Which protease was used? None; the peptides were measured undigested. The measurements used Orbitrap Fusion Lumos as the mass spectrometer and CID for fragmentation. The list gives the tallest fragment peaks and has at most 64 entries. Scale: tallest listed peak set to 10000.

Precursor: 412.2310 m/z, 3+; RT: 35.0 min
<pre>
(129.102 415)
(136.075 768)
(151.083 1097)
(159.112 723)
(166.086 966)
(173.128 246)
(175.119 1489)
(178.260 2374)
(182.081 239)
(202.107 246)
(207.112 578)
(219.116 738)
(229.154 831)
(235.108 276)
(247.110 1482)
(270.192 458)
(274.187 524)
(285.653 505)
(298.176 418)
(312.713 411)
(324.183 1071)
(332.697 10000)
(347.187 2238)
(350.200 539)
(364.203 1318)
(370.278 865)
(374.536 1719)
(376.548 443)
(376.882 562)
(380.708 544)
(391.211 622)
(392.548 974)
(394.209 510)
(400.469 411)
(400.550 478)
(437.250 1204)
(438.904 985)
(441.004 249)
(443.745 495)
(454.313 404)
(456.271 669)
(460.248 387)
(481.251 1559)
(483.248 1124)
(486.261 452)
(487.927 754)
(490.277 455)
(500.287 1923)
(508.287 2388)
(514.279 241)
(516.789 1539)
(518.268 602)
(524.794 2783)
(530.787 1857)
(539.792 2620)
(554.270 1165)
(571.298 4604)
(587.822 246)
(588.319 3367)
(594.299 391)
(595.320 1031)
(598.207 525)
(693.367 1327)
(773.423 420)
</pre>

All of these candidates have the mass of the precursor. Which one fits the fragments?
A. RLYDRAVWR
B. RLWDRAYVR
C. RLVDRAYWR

B, peptide RLWDRAYVR. The b and y ions that match come to 5 for A, 13 for B and 5 for C.

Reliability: very strong
Identified fragments:
| m/z | ion |
|---|---|
| 136.075 | imm. Y |
| 175.119 | y1 |
| 207.112 | int AY-CO |
| 235.108 | int AY |
| 270.192 | b2 |
| 274.187 | y2 |
| 324.183 | y5-NH3^2 |
| 332.697 | y5^2 |
| 364.203 | b5^2 |
| 391.211 | b6-NH3^2 |
| 437.250 | y3 |
| 456.271 | b3 |
| 481.251 | b7^2 |
| 483.248 | y7^2 |
| 490.277 | y4-H2O |
| 508.287 | y4 |
| 530.787 | b8^2 |
| 539.792 | y8^2 |
| 554.270 | b4-NH3 |
| 571.298 | b4 |